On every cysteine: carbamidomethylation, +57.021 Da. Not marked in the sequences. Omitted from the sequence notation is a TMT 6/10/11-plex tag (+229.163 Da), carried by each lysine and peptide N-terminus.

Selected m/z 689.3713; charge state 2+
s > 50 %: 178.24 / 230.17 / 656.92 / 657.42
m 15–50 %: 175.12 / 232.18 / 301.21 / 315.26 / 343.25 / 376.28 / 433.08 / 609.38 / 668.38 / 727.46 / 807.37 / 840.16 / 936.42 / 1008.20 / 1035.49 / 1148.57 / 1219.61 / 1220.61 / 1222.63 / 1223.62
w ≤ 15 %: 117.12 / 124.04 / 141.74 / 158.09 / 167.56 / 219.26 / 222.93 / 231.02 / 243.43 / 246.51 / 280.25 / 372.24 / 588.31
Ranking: {"LVEGVTACSGR": 0.99}
Mass error: -0.3 ppm; Share of listed intensity explained: 29%; Cleavages seen: 5 of 10; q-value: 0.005; Precursor neutral mass: 1376.728 Da; Order taken from the database: G4-V5, T6-G10
Peak labels: y1 (175.12) | y8 (807.37) | y9 (936.42) | y10 (1035.49) | b1 (343.25) | b5 (727.46) | y1-NH3 (158.09) | a1 (315.26) | tag ion (230.17)

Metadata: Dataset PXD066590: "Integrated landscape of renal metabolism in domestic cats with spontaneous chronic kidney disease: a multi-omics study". The sample material stems from Felis catus. Conditions of this sample: material: kidney medulla. Cleavage enzyme: trypsin. Instrument = Orbitrap Fusion Lumos.